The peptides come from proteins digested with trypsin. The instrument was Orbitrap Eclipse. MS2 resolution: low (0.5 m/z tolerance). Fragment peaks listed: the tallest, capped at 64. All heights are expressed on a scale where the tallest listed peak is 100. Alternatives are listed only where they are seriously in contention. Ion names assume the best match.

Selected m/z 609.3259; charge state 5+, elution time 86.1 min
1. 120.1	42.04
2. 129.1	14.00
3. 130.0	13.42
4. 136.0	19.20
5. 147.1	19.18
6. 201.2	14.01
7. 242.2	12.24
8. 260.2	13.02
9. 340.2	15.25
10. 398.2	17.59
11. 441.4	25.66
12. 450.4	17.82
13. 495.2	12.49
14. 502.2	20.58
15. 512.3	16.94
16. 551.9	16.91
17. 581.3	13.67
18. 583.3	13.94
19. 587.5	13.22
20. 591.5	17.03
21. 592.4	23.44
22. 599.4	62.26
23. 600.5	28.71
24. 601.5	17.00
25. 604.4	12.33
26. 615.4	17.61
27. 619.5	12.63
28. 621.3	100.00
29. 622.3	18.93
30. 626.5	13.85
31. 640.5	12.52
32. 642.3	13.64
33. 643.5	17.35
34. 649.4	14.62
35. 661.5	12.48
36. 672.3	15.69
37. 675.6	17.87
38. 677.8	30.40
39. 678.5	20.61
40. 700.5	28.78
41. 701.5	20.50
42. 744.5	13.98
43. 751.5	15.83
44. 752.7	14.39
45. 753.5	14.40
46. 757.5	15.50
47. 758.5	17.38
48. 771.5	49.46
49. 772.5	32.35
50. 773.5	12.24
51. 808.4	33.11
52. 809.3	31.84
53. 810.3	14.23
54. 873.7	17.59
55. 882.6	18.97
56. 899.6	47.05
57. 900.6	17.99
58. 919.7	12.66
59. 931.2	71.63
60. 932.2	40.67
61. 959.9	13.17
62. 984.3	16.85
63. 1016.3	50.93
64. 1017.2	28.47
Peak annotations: 147.1 [y1+ +K], 260.2 [y2+ +L], 599.4 [y5+ +PLE], 700.5 [y6+ +T], 771.5 [y7+ +A], 899.6 [y8+ +Q], 450.4 [y8++], 398.2 [b3+ +M[+15.9949]HI], 873.7 [b15++], 931.2 [b16++ +D], 621.3 [b16+++], 1016.3 [b18++ +LG], 677.8 [b18+++], 242.2 [y2-H2O+], 753.5 [y7-H2O+], 120.1 [a1+], 882.6 [y8-NH3+ or y24+++], 600.5 [y5+ isotope], 900.6 [y8+ isotope]
Assignment: M[+15.9949]HITDM[+15.9949]KLPHLPGLEDLGIQATPLELK
Reliability: 0.99
Mods: oxidation on M1 and oxidation on M6
Elemental formula: C135H224N34O41S2
Error: +0.0 ppm
Intensity explained: 45%
Backbone bonds with an ion: 10 of 26
Measured neutral mass: 3041.593 Da